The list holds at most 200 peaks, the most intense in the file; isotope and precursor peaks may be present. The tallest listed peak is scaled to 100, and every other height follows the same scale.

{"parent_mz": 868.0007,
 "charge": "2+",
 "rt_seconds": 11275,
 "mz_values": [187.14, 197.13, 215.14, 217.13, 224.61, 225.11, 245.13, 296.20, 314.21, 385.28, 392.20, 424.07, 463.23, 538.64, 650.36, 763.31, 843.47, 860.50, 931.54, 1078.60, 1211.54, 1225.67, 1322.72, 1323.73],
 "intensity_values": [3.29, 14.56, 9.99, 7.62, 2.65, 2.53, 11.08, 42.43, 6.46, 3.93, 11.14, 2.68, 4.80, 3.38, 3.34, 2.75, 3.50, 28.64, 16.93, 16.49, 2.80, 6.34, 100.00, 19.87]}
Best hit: LTVVPFFAPLSGAFIR (99%)
Elemental formula: C86H131N19O19
Precursor mass error: -0.0 ppm
Intensity explained: 94%
Backbone bonds with an ion: 8 of 15
From protein: CinA-like protein (CT2029, Q8KAX2)
Protein positions: 166-181
Taxon: Chlorobaculum tepidum
Fragment assignments: 187.14 a2 | 197.13 b2-H2O | 215.14 b2 | 217.13 int PF-CO | 245.13 int PF | 296.20 b3-H2O | 314.21 b3 | 392.20 int PFF | 463.23 int PFFA | 650.36 y6 | 843.47 y8-NH3 | 860.50 y8 | 931.54 y9 | 1078.60 y10 | 1225.67 y11 | 1322.72 y12 | 1323.73 y12 iso1

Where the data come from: Sample organism: Chlorobaculum tepidum TLS. Recorded for this sample: material: whole cell lysate; time: 40 hours post incubation. The protein sample was treated with trypsin for digestion. Frag. method: HCD.